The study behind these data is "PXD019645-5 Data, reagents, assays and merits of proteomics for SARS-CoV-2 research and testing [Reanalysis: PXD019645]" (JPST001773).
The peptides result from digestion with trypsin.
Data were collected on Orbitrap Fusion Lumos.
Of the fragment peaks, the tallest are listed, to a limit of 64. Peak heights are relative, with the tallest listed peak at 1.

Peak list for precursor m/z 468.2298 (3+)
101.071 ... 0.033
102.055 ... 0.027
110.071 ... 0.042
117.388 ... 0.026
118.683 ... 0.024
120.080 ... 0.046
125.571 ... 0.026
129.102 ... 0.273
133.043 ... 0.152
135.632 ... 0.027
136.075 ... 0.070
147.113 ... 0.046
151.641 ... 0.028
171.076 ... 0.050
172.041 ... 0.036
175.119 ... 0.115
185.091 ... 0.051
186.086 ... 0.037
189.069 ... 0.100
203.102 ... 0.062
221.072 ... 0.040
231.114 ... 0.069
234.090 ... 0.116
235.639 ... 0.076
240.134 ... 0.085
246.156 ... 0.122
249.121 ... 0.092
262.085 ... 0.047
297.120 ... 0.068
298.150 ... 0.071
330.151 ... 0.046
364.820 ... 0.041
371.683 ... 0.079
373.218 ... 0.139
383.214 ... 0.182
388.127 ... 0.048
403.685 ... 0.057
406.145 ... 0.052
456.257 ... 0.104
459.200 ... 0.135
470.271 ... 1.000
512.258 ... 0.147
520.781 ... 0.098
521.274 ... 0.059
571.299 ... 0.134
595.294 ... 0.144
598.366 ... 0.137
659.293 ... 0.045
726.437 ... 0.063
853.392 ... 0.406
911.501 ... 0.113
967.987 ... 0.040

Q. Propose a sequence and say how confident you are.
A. C[+57.0215]TTEGQQKPPTR
Reliability: confident, 99%

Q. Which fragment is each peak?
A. 175.12 is y1 +R | 373.22 is y3 +PT | 470.27 is y4 +P | 235.64 is y4^2 | 598.37 is y5 +K | 911.50 is y8 +GQQ | 456.26 is y8^2 | 520.78 is y9^2 +E | 571.30 is y10^2 +T | 262.09 is b2 +C[+57.0215]T | 133.04 is a1 | 234.09 is a2 | 185.09 is TT-H2O internal | 186.09 is GQ internal | 203.10 is TT internal | 101.07 is Q immonium | 102.06 is E immonium